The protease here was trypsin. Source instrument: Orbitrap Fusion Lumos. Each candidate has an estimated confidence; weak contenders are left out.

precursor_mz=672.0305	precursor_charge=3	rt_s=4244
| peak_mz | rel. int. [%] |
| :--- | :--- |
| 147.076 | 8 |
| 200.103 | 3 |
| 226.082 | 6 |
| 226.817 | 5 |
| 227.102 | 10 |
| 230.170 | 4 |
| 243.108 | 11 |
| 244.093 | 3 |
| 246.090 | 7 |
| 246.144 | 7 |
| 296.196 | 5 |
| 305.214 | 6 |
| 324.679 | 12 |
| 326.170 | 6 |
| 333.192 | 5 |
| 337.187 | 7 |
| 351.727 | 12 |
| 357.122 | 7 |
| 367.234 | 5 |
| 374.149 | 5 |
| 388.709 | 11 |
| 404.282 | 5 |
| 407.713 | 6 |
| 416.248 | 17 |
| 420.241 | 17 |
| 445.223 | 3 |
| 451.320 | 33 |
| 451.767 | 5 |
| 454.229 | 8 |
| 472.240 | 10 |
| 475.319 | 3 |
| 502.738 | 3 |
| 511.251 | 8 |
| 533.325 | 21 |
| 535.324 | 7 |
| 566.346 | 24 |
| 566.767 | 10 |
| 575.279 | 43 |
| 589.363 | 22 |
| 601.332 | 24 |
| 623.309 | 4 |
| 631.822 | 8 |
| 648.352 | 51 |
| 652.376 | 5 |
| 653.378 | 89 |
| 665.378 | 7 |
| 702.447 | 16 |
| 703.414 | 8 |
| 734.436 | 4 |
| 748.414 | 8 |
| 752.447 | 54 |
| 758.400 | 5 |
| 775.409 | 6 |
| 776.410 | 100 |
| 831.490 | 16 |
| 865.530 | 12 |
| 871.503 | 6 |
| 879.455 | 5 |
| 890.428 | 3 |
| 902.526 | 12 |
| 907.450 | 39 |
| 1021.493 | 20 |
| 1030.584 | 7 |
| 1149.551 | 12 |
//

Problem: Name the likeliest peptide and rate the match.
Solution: (tmtpro)-DLDQMNQLVSDK(tmtpro) - 0.99

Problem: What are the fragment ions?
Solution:
int. NQ 243.108
int. DQ 244.093
int. MN 246.090
cleaved tag 305.214
int. QMN 374.149
b1 420.241
y1 451.320
b2 533.325
y2 566.346
b3 648.352
y3 653.378
y4-H2O 734.436
a4 748.414
y4 752.447
b4-H2O 758.400
b4 776.410
y5 865.530
a5 879.455
b5-NH3 890.428
b5 907.450
b6 1021.493
b7 1149.551